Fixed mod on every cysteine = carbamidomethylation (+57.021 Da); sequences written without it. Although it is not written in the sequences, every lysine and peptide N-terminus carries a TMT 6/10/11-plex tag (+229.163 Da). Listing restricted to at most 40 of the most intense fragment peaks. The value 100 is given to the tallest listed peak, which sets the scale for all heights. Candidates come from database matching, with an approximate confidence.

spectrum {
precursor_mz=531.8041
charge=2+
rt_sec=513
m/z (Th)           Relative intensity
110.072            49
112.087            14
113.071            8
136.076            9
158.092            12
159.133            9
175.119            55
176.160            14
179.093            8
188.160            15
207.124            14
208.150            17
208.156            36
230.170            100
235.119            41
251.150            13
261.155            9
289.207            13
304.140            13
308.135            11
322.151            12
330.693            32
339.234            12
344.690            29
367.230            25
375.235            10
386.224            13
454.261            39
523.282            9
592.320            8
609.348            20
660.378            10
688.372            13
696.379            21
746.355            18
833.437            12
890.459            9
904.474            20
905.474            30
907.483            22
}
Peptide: HSPHLSR - 0.95
Chemical formula: C43[13C]4H76N15[15N]O12
Backbone bonds with an ion: 4 of 6
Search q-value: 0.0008
From protein: Huntingtin-interacting protein 1-related protein (HIP1R, O75146)
Precursor neutral mass: 1061.594 Da
Assigned peaks: 110.072 = imm H, 112.087 = imm R-NH3, 158.092 = y1-NH3, 175.119 = y1, 230.170 = whole tag, 304.140 = int SPH-H2O, 322.151 = int SPH, 339.234 = a1, 344.690 = b4++, 367.230 = b1, 375.235 = y3, 454.261 = b2, 592.320 = y5-NH3, 609.348 = y5, 660.378 = a4, 688.372 = b4, 696.379 = y6

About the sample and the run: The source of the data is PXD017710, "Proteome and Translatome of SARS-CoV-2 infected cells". Taxon: Homo sapiens. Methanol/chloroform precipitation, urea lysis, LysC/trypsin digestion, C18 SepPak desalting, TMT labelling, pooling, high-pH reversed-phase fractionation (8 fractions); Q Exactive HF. Sample details: run type: fraction series; material: cells; fraction: 8. The peptides result from digestion with trypsin. For these measurements the instrument was Q Exactive HF and fragmentation was done by HCD.